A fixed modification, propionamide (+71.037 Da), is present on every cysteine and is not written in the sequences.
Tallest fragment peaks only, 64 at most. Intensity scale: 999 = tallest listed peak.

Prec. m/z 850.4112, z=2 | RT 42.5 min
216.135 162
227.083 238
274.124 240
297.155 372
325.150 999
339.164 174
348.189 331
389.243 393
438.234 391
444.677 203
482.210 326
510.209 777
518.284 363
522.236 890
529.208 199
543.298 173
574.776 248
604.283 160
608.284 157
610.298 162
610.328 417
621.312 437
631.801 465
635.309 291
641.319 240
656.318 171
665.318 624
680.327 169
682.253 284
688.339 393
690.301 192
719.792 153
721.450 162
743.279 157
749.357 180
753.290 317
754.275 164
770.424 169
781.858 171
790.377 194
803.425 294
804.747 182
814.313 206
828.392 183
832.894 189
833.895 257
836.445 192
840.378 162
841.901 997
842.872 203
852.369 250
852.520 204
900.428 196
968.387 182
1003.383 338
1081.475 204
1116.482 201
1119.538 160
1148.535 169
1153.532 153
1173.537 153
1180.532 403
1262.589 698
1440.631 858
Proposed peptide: AN[Ammonia-loss]GVLNTEDREEEIK
Confidence: tentative, 60%
Observed mass: 1698.808 Da
Peaks accounted for:
216.135 162 none
227.083 238 none
274.124 240 none
297.155 372 a4+
325.150 999 b4+
339.164 174 none
348.189 331 none
389.243 393 y3+
438.234 391 b5+
444.677 203 none
482.210 326 none
510.209 777 none
518.284 363 y4+
522.236 890 none
529.208 199 none
543.298 173 none
574.776 248 y9++
604.283 160 none
608.284 157 none
610.298 162 none
610.328 417 none
621.312 437 none
631.801 465 y10++
635.309 291 b7-H2O+
641.319 240 none
656.318 171 none
665.318 624 none
680.327 169 none
682.253 284 none
688.339 393 y11++
690.301 192 none
719.792 153 none
721.450 162 none
743.279 157 none
749.357 180 none
753.290 317 none
754.275 164 none
770.424 169 none
781.858 171 none
790.377 194 none
803.425 294 y6+
804.747 182 none
814.313 206 none
828.392 183 none
832.894 189 none
833.895 257 none
836.445 192 none
840.378 162 none
841.901 997 prec-NH3++
842.872 203 none
852.369 250 none
852.520 204 none
900.428 196 y7-H2O+
968.387 182 none
1003.383 338 none
1081.475 204 none
1116.482 201 none
1119.538 160 none
1148.535 169 y9+
1153.532 153 none
1173.537 153 none
1180.532 403 none
1262.589 698 y10+
1440.631 858 b13+

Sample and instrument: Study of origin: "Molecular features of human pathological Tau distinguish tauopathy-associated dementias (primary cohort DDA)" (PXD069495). The sample comes from Homo sapiens. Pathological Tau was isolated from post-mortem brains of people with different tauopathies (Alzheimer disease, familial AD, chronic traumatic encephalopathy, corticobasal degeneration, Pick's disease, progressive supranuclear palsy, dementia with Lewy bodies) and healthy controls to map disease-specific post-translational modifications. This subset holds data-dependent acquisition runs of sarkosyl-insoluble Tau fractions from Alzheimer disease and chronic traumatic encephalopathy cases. The proteins were cleaved with trypsin. The mass spectrometer used for acquisition was timsTOF Pro.